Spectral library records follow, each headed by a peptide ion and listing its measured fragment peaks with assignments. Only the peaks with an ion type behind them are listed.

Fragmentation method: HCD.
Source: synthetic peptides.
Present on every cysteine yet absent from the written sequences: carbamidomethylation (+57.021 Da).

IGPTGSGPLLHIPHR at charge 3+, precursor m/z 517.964
127.087  1% int GP-CO | 143.118  1% a2 | 155.082  1% int GP
171.113  5% b2 | 175.119  1% y1 | 199.108  2% int PT
256.129  2% int GPT | 330.190  3% y5 2+ | 351.203  2% b4-H2O
369.214  1% b4 | 409.231  12% y3 | 461.261  100% y13 3+
480.269  15% y14 3+ | 491.801  1% y8 2+ | 511.960  10% precursor-H2O 3+
512.295  10% precursor-H2O 3+ 13C | 515.788  2% b11 2+ | 520.312  4% y9 2+
522.315  3% y4 | 563.828  5% y10 2+ | 572.329  1% b12 2+
592.339  21% y11 2+ | 633.856  1% y12-H2O 2+ | 642.862  15% y12 2+
659.374  3% y5 | 691.389  12% y13 2+ | 710.895  2% y14-H2O 2+
719.899  29% y14 2+ | 1030.570  1% b11
Est. probability: 99%